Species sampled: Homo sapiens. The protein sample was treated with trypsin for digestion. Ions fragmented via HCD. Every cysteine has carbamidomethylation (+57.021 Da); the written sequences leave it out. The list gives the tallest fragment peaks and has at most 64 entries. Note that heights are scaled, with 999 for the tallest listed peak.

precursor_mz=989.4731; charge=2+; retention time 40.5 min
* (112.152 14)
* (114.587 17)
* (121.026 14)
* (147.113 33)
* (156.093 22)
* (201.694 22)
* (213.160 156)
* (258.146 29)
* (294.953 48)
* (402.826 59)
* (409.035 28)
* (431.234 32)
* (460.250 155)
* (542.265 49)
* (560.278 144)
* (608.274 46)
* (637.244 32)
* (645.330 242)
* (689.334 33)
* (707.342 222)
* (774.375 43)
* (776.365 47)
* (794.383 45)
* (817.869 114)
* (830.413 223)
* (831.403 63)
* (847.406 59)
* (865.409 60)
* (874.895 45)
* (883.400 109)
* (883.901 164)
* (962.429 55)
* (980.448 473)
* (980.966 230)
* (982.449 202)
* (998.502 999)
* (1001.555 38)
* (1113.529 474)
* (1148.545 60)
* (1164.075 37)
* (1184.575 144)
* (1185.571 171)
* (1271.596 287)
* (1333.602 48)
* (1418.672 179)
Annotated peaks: y1+ 147.113, b2+ 213.160, y2-NH3+ 258.146, b4+ 431.234, y4+ 460.250, b5-H2O+ 542.265, b5+ 560.278, y6+ 645.330, b6-H2O+ 689.334, b6+ 707.342, b7-H2O+ 776.365, b7+ 794.383, y16++ 817.869, y8+ 830.413, b8-H2O+ 847.406, b8+ 865.409, y17-NH3++ 874.895, y17++ 883.400, y17++ isotope 883.901, b9-H2O+ 962.429, b9+ 980.448, precursor-NH3++ 980.966, y10+ 998.502, y11+ 1113.529, b11+ 1148.545, y12+ 1184.575, y12+ isotope 1185.571, y13+ 1271.596, b13+ 1333.602, y14+ 1418.672
Leading candidate: VIMSEFSADPAGQGQGQQK [0.99]
Elemental formula: C83H132N24O30S
Theoretical neutral mass: 1976.9262 Da
Intensity explained: 88%